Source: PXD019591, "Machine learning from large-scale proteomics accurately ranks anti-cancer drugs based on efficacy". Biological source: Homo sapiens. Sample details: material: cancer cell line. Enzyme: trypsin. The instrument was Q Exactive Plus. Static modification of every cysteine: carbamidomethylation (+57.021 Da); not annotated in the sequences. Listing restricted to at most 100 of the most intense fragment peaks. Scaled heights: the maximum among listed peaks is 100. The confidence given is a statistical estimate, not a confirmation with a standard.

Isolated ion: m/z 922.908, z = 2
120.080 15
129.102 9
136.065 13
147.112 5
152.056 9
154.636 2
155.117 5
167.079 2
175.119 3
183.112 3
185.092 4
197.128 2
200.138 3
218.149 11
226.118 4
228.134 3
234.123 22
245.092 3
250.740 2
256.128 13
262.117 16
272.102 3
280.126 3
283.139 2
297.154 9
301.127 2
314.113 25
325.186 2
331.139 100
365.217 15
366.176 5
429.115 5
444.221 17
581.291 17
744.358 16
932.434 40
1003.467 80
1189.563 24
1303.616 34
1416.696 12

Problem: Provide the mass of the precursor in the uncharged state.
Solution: It comes to 1843.801 Da, via (m/z − 1.00728) × 2.

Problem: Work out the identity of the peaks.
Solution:
331.139,b3-H3PO4
1003.467,y9
932.434,y8
1303.616,y12
1189.563,y11
234.123,a2
581.291,y5
444.221,b4-H3PO4
262.117,b2
744.358,y6
120.080,Imm-F
365.217,y3
1416.696,y13
218.149,y2
129.102,y1-H2O
429.115,b3
147.112,y1
245.092,b2-NH3
228.134,internal-IN
200.138,y2-H2O

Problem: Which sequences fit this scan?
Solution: {"NFS[Phospho]INSVASTYSEFAK": 0.99}

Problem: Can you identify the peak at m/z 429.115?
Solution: The annotation at m/z 429.115 is b3, which stands for the first 3 residues (NFS), charge 1+.

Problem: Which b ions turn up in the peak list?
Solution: b2 and b3.

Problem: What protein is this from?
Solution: Protein regulator of cytokinesis 1 (PRC1, O43663), residues 569 to 584.

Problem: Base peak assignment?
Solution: At m/z 331.139 the ion is b3-H3PO4, which denotes the first 3 residues (NFS), charge 1+ after loss of phosphoric acid.